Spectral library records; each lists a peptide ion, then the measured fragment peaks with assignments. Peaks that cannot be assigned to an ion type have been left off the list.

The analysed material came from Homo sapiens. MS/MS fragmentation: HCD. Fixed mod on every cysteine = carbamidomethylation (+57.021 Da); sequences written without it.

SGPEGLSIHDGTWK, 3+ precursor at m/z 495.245
110.0716 | 59 imm H / 117.0661 | 34 a2
127.0868 | 33 internal GP-CO / 129.1023 | 50 y1-H2O
130.0863 | 32 y1-NH3 / 145.0607 | 37 b2
147.1128 | 45 y1 / 155.0815 | 27 internal GP
159.0916 | 35 imm W / 173.1281 | 14 internal LS-CO
183.1130 | 29 internal LS-H2O / 187.0713 | 12 internal EG
199.1076 | 45 internal PE-CO / 201.1236 | 37 internal LS
227.1024 | 35 internal PE / 242.1132 | 8 b3
253.0927 | 8 internal HD / 258.1445 | 9 internal GLS
284.1251 | 26 internal GPE / 333.1912 | 16 y2
372.1771 | 32 y6++ / 397.2079 | 7 internal PEGL
428.7183 | 9 y7++ / 447.2263 | 100 y12+++
466.2330 | 19 y13+++ / 472.2332 | 21 y8++
484.2363 | 9 internal PEGLS / 491.2615 | 24 y4
557.2879 | 47 y10++ / 606.2855 | 40 y5
612.8029 | 36 y11-H2O++ / 621.8080 | 30 y11++
670.3336 | 14 y12++ / 690.3390 | 10 y13-NH3++
743.3485 | 48 y6 / 856.4306 | 7 y7
943.4601 | 27 y8 / 1113.5564 | 8 y10
Confidence: 99%

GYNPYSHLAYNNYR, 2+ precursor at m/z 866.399
136.0760 | 27 imm Y / 175.1189 | 10 y1
193.0970 | 32 a2 / 221.0924 | 30 b2
225.0982 | 6 internal SH / 233.1286 | 23 internal PY-CO
261.1230 | 9 internal PY / 307.1426 | 25 a3
335.1344 | 22 b3 / 348.1537 | 6 internal PYS
432.1878 | 8 b4 / 549.2465 | 8 y4-NH3
566.2650 | 11 y4 / 699.3311 | 98 y11++
729.3329 | 36 y5 / 756.3475 | 41 y12++
800.3687 | 100 y6 / 819.3487 | 8 b7
857.8875 | 10 precursor-NH3++ / 858.3876 | 12 precursor-NH3++ isotope
913.4447 | 84 y7 / 932.4247 | 9 b8
1050.5110 | 57 y8 / 1119.5258 | 7 y9-H2O
1137.5475 | 68 y9 / 1300.6017 | 14 y10
1397.6586 | 48 y11
Confidence: 99%